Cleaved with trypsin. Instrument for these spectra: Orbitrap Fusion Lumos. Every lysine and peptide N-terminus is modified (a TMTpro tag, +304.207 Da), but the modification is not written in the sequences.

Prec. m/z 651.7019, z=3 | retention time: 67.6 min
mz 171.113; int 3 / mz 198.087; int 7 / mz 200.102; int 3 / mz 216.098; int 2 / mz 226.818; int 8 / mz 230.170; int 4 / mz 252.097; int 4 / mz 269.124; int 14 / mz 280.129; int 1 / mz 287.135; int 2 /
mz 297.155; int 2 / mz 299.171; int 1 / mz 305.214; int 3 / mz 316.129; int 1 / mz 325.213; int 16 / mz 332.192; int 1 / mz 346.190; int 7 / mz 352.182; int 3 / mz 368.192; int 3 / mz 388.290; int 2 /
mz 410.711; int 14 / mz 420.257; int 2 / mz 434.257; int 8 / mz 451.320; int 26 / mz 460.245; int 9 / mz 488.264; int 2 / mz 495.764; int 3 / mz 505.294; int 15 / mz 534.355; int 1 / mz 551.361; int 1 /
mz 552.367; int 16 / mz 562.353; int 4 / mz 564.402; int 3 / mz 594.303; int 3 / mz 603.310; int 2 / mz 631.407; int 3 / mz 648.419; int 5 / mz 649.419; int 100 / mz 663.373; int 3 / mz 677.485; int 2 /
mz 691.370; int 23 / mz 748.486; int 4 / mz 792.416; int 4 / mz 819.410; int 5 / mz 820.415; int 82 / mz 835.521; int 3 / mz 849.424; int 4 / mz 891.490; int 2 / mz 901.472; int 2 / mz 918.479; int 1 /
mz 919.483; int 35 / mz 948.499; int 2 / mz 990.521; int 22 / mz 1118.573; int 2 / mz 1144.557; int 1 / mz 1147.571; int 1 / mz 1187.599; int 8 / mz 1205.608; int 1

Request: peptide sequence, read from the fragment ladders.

Precursor: m/z 651.7019; charge: 3+; neutral mass: 1952.084 Da.

Series: y; read from: C-terminus; start: water plus a proton (19.018):
y1 451.320: +432.302 = K(+304.21)
y2 552.367: +101.047 = T
y3 649.419: +97.052 = P
y4 748.486: +99.067 = V
y5 835.521: +87.035 = S
The last y ion falls 1117.57 short of MH+, which corresponds to an open gap

We read the b series from the N-terminus, starting from a proton (1.007):
b1 434.257: +433.250 = E with the terminal +304.21
b2 505.294: +71.037 = A
b3 691.370: +186.076 = W
b4 820.415: +129.045 = E
b5 919.483: +99.068 = V
b6 990.521: +71.038 = A
b7 1118.573: +128.052 = Q
b8 1205.608: +87.035 = S

The match is the peptide EAWEVAQSVPTK. Its calculated mass is 1952.086 Da.

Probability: 99%
Peak annotations: 171.11 -> internal VA; 198.09 -> internal QS-H2O; 200.10 -> internal AQ; 216.10 -> internal QS; 269.12 -> internal AQS-H2O; 287.14 -> internal AQS; 299.17 -> internal VAQ; 305.21 -> intact tag; 316.13 -> internal WE; 325.21 -> y3++; 434.26 -> b1; 451.32 -> y1; 505.29 -> b2; 534.36 -> y2-H2O; 552.37 -> y2; 631.41 -> y3-H2O; 649.42 -> y3; 663.37 -> a3; 691.37 -> b3; 748.49 -> y4; 792.42 -> a4; 820.42 -> b4; 835.52 -> y5; 891.49 -> a5; 901.47 -> b5-H2O; 919.48 -> b5; 990.52 -> b6; 1118.57 -> b7; 1187.60 -> b8-H2O; 1205.61 -> b8